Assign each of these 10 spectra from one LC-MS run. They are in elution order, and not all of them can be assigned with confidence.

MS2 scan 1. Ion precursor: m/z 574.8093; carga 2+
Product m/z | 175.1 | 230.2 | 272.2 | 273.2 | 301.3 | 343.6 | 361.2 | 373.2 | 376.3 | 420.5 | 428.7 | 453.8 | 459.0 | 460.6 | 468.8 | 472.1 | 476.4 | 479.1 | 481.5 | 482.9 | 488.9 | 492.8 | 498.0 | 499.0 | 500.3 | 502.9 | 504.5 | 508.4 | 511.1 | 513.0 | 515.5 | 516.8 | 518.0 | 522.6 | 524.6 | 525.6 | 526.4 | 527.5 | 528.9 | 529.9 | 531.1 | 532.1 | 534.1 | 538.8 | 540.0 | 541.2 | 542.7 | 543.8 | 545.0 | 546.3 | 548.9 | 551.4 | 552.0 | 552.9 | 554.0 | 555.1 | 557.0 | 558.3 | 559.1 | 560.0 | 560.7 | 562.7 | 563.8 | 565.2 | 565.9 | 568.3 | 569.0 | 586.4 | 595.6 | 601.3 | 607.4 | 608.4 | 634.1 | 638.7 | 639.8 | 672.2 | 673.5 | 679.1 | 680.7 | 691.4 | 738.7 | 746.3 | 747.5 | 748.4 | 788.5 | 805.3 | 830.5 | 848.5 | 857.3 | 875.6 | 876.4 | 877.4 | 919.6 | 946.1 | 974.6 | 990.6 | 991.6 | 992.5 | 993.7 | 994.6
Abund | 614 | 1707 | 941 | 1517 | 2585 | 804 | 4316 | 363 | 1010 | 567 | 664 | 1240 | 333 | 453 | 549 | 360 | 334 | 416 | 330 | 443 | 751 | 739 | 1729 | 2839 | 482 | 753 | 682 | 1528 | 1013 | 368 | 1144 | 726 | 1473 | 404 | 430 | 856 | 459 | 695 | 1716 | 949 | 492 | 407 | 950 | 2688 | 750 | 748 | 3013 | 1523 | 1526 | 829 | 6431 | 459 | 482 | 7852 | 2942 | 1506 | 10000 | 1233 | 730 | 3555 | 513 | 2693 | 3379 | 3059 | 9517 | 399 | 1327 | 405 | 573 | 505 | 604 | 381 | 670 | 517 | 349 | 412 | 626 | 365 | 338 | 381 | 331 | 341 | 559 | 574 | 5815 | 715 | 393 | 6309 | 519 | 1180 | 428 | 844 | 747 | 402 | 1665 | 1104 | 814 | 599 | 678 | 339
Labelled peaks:
175.1: y1+ +R
361.2: y3+ +SV
376.3: y7++
848.5: y8+ +P
301.3: b1+ +[+229.1629]-A
586.4: b4+ +PST
673.5: b5+ +S
788.5: b6+ +D
875.6: b7+ +S
974.6: b8+ +V
546.3: y5-NH3+
830.5: y8-H2O+
568.3: b4-H2O+
273.2: a1+ or y5-H2O++
565.9: parent-H2O++
Candidates:
* [+229.1629]-APSTSDSVR: 0.75

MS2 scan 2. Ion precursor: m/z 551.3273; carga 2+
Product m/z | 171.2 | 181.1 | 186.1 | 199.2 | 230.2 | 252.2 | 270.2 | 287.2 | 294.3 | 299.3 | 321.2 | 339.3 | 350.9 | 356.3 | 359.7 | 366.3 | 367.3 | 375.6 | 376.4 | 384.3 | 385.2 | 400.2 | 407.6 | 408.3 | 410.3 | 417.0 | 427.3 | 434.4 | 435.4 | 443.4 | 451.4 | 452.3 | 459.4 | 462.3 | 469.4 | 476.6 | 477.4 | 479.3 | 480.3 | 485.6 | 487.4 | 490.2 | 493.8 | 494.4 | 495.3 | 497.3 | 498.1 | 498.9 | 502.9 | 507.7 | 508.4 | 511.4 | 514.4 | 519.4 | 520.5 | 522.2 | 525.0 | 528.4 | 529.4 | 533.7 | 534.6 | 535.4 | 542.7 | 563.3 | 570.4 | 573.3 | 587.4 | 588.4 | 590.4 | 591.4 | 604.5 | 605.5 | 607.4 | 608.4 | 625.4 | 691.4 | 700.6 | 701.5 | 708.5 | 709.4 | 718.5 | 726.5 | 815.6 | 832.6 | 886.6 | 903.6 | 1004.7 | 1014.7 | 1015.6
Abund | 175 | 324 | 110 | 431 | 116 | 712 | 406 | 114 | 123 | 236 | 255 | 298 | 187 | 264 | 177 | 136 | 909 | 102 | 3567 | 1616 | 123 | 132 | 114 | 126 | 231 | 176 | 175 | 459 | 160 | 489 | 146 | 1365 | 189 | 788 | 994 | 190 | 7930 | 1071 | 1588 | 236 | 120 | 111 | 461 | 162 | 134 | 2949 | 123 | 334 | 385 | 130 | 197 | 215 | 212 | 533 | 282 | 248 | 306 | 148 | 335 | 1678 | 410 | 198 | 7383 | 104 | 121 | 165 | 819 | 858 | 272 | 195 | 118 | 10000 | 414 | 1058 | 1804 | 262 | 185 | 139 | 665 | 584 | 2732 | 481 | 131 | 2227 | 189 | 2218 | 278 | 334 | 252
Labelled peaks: -
Candidates: no reliable match

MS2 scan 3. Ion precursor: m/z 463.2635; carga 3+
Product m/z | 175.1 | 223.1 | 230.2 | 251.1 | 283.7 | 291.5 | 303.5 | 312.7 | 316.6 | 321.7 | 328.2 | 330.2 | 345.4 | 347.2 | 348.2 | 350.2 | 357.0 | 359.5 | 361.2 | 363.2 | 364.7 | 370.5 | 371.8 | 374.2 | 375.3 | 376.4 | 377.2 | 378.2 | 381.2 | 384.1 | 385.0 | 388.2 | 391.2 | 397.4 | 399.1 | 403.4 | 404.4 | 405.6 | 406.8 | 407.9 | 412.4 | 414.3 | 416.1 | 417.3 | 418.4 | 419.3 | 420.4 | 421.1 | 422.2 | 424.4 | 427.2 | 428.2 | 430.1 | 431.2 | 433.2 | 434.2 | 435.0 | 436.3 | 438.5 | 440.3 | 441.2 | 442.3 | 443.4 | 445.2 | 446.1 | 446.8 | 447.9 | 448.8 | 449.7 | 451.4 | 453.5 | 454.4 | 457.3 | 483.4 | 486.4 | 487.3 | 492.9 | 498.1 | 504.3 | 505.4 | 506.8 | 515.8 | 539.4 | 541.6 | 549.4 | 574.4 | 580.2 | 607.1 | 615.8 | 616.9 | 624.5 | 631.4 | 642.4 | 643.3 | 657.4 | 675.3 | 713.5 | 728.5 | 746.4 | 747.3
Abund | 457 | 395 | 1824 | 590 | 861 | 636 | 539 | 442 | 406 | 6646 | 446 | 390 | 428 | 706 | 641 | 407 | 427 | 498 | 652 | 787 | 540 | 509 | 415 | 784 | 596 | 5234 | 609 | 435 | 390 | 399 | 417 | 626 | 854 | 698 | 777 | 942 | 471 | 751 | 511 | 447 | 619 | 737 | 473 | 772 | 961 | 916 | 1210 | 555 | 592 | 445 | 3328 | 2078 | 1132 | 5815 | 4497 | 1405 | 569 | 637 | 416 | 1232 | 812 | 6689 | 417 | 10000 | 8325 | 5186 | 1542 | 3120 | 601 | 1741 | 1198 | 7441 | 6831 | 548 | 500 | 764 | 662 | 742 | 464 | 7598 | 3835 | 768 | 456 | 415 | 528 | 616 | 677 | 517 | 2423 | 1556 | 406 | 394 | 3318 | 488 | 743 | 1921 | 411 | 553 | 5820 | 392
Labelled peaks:
376.4: y1+ +K[+229.1629]
505.4: y2+ +E
642.4: y3+ +H
321.7: y3++
713.5: y4+ +A
414.3: b2+ +[+229.1629]-AL
574.4: b3+ +C[+57.0215]
675.3: b4+ +T
746.4: b5+ +A
442.3: b6++ +H
506.8: b7++ +E
457.3: parent-H2O+++
643.3: y3+ isotope
747.3: b5+ isotope
Candidates:
* [+229.1629]-ALC[+57.0215]TAHEK[+229.1629]: 0.75

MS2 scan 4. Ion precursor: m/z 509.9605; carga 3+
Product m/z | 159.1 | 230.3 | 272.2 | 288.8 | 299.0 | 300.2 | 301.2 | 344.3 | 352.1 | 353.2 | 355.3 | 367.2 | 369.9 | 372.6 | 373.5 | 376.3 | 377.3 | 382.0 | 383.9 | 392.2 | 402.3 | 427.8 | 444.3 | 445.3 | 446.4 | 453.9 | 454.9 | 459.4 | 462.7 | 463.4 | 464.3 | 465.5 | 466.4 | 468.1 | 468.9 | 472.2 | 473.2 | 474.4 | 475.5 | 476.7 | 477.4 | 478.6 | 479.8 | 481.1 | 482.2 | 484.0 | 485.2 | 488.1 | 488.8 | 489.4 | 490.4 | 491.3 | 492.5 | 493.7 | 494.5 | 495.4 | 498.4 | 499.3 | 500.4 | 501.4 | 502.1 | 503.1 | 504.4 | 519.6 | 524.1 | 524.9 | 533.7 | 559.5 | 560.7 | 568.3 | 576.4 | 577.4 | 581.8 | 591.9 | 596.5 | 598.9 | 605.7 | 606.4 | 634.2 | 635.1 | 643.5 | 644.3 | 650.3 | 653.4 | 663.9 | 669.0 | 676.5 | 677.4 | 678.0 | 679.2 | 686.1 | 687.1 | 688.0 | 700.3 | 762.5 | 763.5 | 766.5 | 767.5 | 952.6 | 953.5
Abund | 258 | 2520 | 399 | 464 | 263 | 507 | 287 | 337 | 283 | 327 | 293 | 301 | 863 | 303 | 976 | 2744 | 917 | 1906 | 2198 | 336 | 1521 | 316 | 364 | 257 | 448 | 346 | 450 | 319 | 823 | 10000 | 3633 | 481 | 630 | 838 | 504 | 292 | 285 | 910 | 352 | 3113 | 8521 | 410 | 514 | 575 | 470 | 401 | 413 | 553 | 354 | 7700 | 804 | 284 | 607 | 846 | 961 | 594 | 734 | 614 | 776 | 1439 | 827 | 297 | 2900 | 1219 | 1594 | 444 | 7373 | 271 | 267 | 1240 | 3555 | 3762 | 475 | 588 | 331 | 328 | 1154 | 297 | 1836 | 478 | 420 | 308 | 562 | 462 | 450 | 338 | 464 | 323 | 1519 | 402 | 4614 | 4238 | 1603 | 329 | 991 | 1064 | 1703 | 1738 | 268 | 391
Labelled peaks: -
Candidates: unidentified

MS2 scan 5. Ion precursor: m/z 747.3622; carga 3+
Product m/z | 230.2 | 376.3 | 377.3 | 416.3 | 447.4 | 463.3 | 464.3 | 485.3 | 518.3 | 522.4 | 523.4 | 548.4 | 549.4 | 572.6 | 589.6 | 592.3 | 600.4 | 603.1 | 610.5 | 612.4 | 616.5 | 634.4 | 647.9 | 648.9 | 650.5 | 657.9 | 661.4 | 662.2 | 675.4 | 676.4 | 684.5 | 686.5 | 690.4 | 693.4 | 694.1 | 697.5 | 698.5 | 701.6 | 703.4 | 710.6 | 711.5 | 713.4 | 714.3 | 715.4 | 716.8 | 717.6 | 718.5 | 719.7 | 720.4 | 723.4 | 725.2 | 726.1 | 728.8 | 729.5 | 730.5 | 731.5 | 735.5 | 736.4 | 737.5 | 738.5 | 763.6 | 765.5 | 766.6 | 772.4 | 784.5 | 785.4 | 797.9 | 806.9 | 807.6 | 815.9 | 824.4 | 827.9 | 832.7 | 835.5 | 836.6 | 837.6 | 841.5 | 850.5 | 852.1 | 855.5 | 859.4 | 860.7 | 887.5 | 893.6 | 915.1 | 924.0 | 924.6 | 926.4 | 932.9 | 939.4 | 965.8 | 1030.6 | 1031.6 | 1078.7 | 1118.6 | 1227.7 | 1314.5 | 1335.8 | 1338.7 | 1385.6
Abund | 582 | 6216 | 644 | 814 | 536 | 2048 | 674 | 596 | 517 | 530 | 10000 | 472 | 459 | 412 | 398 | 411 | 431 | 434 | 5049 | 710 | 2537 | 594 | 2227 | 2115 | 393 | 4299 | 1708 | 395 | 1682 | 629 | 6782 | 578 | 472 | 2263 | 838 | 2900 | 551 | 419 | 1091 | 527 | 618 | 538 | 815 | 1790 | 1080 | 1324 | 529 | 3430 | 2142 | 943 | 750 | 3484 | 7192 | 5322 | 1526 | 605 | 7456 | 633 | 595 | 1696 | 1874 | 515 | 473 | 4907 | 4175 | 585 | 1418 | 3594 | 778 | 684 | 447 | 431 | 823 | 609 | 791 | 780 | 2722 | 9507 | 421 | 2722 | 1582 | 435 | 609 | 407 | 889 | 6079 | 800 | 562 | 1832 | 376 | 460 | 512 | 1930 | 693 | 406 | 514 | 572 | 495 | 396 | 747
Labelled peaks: -
Candidates: no confident match

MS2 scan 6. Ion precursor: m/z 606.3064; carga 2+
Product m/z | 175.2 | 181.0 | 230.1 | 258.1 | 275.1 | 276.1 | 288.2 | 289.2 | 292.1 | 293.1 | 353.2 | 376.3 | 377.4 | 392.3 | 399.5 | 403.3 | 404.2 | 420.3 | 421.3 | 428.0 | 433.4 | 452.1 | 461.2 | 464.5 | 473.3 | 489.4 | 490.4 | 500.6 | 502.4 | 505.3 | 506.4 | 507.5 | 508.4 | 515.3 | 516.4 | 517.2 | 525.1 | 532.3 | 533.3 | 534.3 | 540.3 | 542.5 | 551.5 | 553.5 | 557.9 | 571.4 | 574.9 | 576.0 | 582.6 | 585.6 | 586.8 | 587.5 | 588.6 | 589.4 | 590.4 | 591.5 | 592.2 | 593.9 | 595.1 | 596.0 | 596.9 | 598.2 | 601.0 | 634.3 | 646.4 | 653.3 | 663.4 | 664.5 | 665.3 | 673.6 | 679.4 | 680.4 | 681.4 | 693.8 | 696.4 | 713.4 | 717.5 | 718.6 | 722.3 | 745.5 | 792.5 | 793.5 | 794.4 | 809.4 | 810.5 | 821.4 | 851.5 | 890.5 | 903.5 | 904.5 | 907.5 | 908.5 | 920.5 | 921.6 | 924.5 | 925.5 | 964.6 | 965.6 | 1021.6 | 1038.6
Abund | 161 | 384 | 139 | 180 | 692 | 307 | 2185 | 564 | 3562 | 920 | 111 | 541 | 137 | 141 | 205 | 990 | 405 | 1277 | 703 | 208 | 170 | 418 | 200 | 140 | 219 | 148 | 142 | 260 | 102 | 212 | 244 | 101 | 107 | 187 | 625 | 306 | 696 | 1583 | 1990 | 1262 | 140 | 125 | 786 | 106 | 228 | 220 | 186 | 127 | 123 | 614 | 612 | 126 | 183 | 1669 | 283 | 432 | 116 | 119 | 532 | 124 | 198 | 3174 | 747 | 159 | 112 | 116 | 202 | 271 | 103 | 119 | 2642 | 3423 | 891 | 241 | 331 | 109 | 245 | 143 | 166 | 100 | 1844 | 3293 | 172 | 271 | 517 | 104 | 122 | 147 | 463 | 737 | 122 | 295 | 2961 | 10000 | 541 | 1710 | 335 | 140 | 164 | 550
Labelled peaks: -
Candidates: unidentified

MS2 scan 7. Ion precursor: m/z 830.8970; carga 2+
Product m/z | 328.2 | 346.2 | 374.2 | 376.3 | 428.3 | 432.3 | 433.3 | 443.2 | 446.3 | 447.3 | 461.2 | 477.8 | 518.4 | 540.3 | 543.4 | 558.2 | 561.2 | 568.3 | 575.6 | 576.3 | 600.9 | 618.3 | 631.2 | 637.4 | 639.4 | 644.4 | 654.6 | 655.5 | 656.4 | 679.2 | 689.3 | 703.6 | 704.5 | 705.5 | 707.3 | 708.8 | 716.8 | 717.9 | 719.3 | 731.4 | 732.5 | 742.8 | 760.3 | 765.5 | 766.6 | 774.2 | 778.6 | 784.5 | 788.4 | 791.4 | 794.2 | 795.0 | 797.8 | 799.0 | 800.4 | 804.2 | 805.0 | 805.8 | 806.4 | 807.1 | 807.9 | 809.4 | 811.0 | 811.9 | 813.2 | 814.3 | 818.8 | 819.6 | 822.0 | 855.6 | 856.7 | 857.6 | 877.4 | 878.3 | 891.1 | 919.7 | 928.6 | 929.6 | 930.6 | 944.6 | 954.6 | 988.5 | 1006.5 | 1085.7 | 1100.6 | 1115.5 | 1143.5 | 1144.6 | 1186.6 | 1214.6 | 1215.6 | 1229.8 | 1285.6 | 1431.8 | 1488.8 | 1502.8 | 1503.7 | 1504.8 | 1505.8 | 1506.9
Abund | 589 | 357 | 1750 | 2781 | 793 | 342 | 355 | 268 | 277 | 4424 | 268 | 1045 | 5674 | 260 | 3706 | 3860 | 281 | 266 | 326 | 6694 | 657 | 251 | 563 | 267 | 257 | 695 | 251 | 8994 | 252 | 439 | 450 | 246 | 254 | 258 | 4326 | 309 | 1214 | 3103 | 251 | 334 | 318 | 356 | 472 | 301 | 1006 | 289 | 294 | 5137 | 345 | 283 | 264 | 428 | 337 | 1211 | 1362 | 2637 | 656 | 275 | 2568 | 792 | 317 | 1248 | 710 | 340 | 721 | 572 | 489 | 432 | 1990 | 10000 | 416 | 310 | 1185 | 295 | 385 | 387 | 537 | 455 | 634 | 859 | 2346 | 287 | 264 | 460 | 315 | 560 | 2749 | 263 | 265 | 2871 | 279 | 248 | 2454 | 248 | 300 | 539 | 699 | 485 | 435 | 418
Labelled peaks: -
Candidates: unassigned

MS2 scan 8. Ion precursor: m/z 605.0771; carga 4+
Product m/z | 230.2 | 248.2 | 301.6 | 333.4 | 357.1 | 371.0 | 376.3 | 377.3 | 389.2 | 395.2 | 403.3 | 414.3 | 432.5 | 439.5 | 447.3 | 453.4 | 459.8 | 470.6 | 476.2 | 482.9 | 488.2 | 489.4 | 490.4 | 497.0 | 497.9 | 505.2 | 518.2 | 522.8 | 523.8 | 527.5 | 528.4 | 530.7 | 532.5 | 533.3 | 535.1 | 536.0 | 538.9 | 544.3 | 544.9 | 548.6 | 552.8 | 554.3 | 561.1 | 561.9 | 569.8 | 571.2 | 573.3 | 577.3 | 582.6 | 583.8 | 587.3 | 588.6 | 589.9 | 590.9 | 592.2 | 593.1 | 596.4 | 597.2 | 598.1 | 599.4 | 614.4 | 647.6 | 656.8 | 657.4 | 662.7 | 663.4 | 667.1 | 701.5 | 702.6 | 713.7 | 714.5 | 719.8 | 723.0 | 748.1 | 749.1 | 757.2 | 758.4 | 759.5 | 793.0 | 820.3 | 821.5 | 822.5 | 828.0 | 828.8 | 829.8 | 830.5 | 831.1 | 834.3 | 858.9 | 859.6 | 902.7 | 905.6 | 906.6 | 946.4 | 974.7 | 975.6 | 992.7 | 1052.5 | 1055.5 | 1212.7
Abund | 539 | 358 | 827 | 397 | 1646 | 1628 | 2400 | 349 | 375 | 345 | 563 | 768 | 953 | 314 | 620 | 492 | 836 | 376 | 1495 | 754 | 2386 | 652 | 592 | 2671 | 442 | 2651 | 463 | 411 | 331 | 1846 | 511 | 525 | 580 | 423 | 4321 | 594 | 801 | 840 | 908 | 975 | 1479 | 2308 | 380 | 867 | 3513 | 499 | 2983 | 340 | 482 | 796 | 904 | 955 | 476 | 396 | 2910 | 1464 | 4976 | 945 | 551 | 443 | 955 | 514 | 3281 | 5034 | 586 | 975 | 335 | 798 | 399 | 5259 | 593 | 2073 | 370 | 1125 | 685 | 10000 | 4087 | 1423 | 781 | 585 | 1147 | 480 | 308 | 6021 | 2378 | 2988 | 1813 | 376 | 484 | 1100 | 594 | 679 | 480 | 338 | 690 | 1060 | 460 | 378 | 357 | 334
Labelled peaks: -
Candidates: no confident match

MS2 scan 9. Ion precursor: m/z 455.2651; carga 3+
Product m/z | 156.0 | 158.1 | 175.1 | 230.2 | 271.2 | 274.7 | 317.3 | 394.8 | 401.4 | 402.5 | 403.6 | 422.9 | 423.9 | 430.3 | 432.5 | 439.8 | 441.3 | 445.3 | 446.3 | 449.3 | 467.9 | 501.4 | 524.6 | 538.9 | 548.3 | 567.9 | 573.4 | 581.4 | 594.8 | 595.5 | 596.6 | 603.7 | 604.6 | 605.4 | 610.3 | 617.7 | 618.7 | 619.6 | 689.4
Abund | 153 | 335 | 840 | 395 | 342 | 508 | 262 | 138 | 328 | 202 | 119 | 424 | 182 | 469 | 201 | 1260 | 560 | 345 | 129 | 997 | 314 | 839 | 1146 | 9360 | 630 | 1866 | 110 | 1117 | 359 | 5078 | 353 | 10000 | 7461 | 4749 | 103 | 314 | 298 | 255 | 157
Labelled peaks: -
Candidates: unknown

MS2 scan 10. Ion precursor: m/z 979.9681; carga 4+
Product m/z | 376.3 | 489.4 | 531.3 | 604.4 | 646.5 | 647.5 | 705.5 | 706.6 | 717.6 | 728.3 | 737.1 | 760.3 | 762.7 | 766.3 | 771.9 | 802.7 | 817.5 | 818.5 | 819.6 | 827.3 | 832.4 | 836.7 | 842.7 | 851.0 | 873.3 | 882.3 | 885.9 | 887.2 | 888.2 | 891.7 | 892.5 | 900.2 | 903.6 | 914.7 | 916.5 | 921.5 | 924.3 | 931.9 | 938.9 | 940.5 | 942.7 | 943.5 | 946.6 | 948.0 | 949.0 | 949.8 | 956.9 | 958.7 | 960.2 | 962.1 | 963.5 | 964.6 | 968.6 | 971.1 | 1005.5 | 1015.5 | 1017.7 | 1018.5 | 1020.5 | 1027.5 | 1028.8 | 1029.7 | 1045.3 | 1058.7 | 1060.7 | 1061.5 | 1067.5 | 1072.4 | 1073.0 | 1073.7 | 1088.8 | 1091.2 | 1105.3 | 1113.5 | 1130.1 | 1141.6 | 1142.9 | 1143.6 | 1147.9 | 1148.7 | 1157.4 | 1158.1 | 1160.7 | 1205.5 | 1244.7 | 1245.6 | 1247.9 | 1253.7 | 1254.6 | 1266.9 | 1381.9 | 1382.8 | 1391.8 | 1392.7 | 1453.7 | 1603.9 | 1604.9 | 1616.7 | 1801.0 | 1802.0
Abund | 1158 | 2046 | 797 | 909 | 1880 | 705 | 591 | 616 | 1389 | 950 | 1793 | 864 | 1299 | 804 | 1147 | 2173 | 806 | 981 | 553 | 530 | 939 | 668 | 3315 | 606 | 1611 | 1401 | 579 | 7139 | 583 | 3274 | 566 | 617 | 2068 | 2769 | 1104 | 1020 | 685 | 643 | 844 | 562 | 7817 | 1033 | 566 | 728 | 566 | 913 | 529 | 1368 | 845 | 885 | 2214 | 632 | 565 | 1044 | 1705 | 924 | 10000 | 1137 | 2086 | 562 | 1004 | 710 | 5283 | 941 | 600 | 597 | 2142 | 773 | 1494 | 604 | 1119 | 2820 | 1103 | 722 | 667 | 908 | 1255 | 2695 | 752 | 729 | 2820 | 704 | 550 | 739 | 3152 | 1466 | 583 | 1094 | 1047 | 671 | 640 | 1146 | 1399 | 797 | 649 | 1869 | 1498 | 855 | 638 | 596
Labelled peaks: -
Candidates: unidentified

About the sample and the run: The sample material stems from Homo sapiens. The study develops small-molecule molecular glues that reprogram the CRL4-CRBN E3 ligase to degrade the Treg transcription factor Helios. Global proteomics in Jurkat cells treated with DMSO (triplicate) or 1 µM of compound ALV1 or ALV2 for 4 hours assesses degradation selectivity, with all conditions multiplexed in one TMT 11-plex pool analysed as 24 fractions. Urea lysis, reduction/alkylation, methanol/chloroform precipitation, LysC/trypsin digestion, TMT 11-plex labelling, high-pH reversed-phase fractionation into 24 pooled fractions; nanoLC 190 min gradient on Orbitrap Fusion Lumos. The sample: run type: fraction series; strain: Jurkat; material: cells; health: T-cell acute lymphoblastic leukemia cell line; time: 4 hours; tmt channels: vehicle (DMSO) x3, ALV1 1 µM, ALV2 1 µM; fraction: 12. Peptides were produced with trypsin as the protease. Recorded with CID fragmentation (instrument: Orbitrap Fusion Lumos). The fragment scans are low resolution (about ±0.5 m/z).